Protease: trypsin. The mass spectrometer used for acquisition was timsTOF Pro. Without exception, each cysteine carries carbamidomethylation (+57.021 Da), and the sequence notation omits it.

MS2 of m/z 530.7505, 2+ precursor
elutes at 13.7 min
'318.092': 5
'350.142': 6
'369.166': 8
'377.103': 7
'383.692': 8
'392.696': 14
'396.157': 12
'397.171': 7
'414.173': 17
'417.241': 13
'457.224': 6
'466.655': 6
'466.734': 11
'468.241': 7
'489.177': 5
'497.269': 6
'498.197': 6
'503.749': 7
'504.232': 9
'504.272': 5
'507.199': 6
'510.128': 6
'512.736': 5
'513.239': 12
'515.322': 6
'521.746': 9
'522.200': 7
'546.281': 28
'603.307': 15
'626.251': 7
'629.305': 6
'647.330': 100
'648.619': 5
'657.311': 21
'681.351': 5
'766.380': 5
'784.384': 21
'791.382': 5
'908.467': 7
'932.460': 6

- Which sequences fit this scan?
  EFHTELER (0.99)

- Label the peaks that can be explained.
    417.241 y3
  546.281 y4
  647.330 y5
  784.384 y6
  392.696 y6^2
  414.173 b3
  766.380 y6-H2O
  383.692 y6-H2O^2
  457.224 y7-H2O^2
  396.157 b3-H2O
  626.251 b5-H2O
  521.746 precursor-H2O^2